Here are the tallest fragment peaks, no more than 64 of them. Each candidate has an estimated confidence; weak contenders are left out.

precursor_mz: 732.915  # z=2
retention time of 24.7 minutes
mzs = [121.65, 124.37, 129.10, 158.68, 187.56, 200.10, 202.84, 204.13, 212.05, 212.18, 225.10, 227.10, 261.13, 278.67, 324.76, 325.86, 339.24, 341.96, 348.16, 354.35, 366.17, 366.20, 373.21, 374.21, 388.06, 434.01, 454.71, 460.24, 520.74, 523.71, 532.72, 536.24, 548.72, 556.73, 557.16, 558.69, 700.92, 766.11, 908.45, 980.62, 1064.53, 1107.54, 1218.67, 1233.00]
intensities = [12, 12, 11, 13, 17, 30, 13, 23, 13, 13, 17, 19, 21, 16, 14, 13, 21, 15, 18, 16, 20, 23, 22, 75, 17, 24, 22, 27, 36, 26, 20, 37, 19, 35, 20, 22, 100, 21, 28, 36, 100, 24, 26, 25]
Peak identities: 700.92 is precursor-CH4SO^2, 980.62 is y9, 204.13 is y2, 261.13 is b2, 348.16 is b3, 129.10 is y1-H2O
Top candidate: M[+15.9949]LSHPLKPELVGK (confidence 0.90)
Modified residues: oxidation on M1
Elemental formula: C66H113N17O18S
Calculated monoisotopic mass: 1463.8170 Da
Matched intensity: 18%
Cleavages seen: 4 of 12
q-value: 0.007
Protein match: Histidine kinase (THSYN_07935, A0A2K8U5M2)
Species: Candidatus Thiodictyon
Measured neutral mass: 1463.815 Da
Order taken from the database: M1-L2, P5-V11, G12-K13

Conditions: The sample was obtained from Candidatus Thiodictyon syntrophicum str. Cad16. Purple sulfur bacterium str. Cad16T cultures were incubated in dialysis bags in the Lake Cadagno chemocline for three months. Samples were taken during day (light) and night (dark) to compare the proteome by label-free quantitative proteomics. The sample: strain: Cad16T; genome: GCA_002813775.1; material: cells from in situ dialysis bag culture; medium: autotrophic Pfennig's medium II; setting: Lake Cadagno chemocline, in situ. Proteins were proteolysed with trypsin. Instrument = Q Exactive; fragmentation = HCD.